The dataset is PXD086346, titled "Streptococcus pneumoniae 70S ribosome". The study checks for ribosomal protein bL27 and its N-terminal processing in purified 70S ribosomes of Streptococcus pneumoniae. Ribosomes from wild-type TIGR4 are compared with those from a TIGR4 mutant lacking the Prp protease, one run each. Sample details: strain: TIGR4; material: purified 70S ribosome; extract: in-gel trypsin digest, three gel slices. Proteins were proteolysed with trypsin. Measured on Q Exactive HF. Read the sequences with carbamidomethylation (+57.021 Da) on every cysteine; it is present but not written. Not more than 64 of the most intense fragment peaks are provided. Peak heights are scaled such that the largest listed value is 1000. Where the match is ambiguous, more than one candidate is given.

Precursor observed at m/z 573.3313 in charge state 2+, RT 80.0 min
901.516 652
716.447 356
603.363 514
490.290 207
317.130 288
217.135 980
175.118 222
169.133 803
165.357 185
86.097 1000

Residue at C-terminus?
R (arginine).

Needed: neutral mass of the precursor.
Neutral mass = 2 × (m/z − 1.00728) = 1144.648 Da.

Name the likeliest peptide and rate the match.
* IMGQILLAMR (0.99)

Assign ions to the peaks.
* 175.118 = y1
* 490.290 = y4
* 603.363 = y5
* 716.447 = y6
* 901.516 = y8
* 217.135 = a2
* 86.097 = imm. L/I

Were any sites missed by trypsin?
It has none.